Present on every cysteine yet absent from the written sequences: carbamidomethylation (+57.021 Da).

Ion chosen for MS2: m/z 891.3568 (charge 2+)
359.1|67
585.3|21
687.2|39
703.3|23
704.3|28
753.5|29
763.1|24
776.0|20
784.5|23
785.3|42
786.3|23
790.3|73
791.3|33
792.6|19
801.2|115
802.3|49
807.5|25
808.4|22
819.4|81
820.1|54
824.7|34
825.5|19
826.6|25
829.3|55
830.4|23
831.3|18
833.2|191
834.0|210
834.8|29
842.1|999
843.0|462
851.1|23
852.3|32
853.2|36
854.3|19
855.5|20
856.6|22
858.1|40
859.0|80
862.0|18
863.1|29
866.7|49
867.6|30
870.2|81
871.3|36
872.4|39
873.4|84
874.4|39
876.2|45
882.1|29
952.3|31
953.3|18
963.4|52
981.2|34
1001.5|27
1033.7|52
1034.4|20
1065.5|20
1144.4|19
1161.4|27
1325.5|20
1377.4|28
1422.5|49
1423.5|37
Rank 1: EFGASECISPQDFS[Phospho]K
Conf.: 95%
Runners-up: EFGASECIS[Phospho]PQDFSK 5%
Same sequence; the site is what is uncertain.
Mods: phosphorylation on S14 | Elemental formula: C73H109N18O30PS | Monoisotopic mass: 1780.7015 Da | Matched intensity: 40% | Bond coverage: 5 of 14 | Neutral mass: 1780.699 Da
Peak identities, assuming the first:
- parent-H3PO4++, 842.1
- y(6), 801.2
- y(7)-H2O, 870.2
- y(7)-H3PO4, 790.3
- b(9)-H2O, 963.4
- y(6) iso1, 802.3
- b(8)-H2O, 876.2
- y(5)-NH3, 687.2
- y(7)-H3PO4 iso1, 791.3
- y(5), 704.3
- y(11), 1377.4
- y(8), 1001.5
- y(9), 1161.4
- b(7)-H2O, 763.1
- y(6)-H3PO4, 703.3

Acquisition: Sample: Mus musculus. The protease here was trypsin. Spectra were acquired by CID fragmentation; the instrument was LTQ Orbitrap Elite. MS2 resolution: low (0.5 m/z tolerance).